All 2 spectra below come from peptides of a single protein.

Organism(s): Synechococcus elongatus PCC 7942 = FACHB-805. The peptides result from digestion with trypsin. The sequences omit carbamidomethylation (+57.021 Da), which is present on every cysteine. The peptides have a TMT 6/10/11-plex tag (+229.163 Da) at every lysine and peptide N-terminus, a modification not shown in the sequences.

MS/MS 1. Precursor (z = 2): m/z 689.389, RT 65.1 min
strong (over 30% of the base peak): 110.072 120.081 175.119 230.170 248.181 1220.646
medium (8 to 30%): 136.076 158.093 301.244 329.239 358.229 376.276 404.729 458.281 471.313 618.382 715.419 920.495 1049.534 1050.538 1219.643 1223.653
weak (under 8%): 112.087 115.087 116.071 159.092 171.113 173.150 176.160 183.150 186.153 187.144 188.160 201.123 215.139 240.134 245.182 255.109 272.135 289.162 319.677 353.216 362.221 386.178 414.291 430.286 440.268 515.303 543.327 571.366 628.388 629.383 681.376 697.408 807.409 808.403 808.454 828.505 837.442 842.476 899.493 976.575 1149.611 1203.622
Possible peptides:
1. VELGSIFNNR: 99%
Annotation:
112.087	imm. R-NH3
120.081	imm. F
158.093	y1-NH3
175.119	y1
230.170	cleaved tag
272.135	y2-NH3
289.162	y2
301.244	a1
329.239	b1
386.178	y3-NH3
430.286	a2
440.268	b2-H2O
458.281	b2
571.366	b3
628.388	b4
697.408	b5-H2O
715.419	b5
807.409	y7
828.505	b6
920.495	y8
1049.534	y9

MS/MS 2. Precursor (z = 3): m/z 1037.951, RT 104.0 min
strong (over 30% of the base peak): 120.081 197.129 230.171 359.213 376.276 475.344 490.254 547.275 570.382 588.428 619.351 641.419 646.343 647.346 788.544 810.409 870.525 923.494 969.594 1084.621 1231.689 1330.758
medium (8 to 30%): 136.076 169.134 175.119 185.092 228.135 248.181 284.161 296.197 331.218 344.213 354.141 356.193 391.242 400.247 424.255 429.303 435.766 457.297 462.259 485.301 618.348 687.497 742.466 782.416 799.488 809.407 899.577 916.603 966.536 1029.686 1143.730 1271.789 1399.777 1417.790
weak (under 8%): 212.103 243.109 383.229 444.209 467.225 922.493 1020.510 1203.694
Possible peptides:
1. NILATGAVDFVSPVVQQNLQTVLVK: 99%
Annotation:
120.081	imm. F
169.134	int. PV-CO
185.092	int. SP
197.129	int. PV
228.135	int. VQ
230.171	cleaved tag
243.109	int. QN
284.161	int. VSP
296.197	int. PVV
344.213	b1
356.193	int. VQQ
376.276	y1
383.229	int. VSPV
424.255	int. PVVQ
429.303	a2
457.297	b2
475.344	y2
570.382	b3
588.428	y3
641.419	b4
687.497	y4
742.466	b5
788.544	y5
799.488	b6
870.525	b7
899.577	y6-NH3
916.603	y6
969.594	b8
1029.686	y7
1084.621	b9
1143.730	y8
1203.694	a10
1231.689	b10
1271.789	y9
1330.758	b11
1399.777	b12-H2O
1417.790	b12

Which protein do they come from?
Secretion protein HlyD (Synpcc7942_2368, Q31KM1).

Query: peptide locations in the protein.
NILATGAVDFVSPVVQQNLQTVLVK (243-267), VELGSIFNNR (331-340).

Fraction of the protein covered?
Coverage: 35 of 376 residues, 9%.